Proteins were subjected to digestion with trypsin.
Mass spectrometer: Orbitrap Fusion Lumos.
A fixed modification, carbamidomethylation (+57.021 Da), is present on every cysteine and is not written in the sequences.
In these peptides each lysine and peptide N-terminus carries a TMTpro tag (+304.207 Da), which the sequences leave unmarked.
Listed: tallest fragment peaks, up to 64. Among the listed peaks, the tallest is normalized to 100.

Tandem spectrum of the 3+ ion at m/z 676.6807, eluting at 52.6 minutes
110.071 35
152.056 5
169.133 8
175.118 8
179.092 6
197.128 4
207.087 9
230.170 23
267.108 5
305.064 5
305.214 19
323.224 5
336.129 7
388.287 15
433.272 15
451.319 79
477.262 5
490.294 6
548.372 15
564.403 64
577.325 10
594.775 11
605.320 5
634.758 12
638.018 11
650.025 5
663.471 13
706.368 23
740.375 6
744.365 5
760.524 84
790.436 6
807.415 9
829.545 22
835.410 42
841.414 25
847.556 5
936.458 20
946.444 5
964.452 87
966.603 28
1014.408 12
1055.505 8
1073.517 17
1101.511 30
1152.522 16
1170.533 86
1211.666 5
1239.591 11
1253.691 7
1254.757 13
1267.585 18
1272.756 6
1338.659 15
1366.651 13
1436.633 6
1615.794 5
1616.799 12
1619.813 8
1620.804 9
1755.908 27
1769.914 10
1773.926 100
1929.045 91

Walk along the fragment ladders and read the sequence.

Taking the precursor at m/z 676.6807 with its charge of 3+, we get a neutral mass of 2027.020 Da.

y ladder, starting at 19.018 for water plus a proton, read from the C-terminus:
y1 451.319: +432.301 = K(+304.21)
y2 564.403: +113.084 = L/I
y3 663.471: +99.068 = V
y4 760.524: +97.053 = P
From the last y ion up to MH+: 1267.50 = a gap that this step does not resolve

b ladder, starting at 1.007 for a proton, read from the N-terminus:
b1 433.272: +432.265 = Q with the terminal +304.21
b2 490.294: +57.022 = G
b3 577.325: +87.031 = S
b4 706.368: +129.043 = E
b5 835.410: +129.042 = E
b6 964.452: +129.042 = E
b7 1101.511: +137.059 = H

b 1101.511 plus y 760.524 differs from the neutral mass plus two protons by 167.00 = S(+79.97)

With a calculated mass of 2027.022 Da, QGSEEEHS[+79.9663]PVLK is the matched peptide. The mass differences alone cannot distinguish L from I.

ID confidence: 0.99
Explained peaks:
immonium H: 110.071
PV-CO internal: 169.133
PV internal: 197.128
EH internal: 267.108
HS[+79.9663] internal: 305.064
intact tag: 305.214
b1: 433.272
y1: 451.319
b2: 490.294
y2: 564.403
b3: 577.325
b8 2+: 634.758
y3: 663.471
b4: 706.368
b11-H3PO4 2+: 740.375
y4: 760.524
a5: 807.415
y5-H3PO4: 829.545
b5: 835.410
a6: 936.458
b6-H2O: 946.444
b6: 964.452
y6-H3PO4: 966.603
a7: 1073.517
b7: 1101.511
b8-H3PO4: 1170.533
b9-H3PO4: 1267.585
b10-H3PO4: 1366.651